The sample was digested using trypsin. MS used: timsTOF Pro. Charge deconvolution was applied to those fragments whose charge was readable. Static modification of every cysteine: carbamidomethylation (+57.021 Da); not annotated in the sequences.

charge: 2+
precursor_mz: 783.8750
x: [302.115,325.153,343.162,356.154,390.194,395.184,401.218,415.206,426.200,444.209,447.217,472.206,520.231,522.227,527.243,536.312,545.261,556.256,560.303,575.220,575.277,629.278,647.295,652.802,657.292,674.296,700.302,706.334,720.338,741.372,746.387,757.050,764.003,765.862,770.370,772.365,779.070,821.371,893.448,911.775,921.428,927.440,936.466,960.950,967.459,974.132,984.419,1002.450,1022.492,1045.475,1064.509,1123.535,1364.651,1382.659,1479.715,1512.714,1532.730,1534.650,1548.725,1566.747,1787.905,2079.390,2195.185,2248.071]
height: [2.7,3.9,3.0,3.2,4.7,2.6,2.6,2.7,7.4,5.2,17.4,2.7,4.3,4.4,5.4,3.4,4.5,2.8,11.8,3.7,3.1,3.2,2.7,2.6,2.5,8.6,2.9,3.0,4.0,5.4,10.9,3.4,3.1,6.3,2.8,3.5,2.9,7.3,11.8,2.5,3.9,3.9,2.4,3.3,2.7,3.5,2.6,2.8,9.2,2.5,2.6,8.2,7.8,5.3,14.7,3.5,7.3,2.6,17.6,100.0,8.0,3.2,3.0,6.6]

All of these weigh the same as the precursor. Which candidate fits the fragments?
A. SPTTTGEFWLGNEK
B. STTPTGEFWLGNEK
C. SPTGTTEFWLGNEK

Final answer: C, SPTGTTEFWLGNEK. Matches among the b and y ions: 11 for A, 10 for B and 14 for C.

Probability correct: 99%
Assignments: 390.19 y3+; 447.22 y4+; 560.30 y5+; 746.39 y6+; 893.45 y7+; 1022.49 y8+; 1123.54 y9+; 1382.66 y12+; 1479.72 y13+; 343.16 b4+; 444.21 b5+; 545.26 b6+; 674.30 b7+; 821.37 b8+; 1364.65 y12-H2O+; 325.15 b4-H2O+; 426.20 b5-H2O+; 527.24 b6-H2O+; 1566.75 precursor+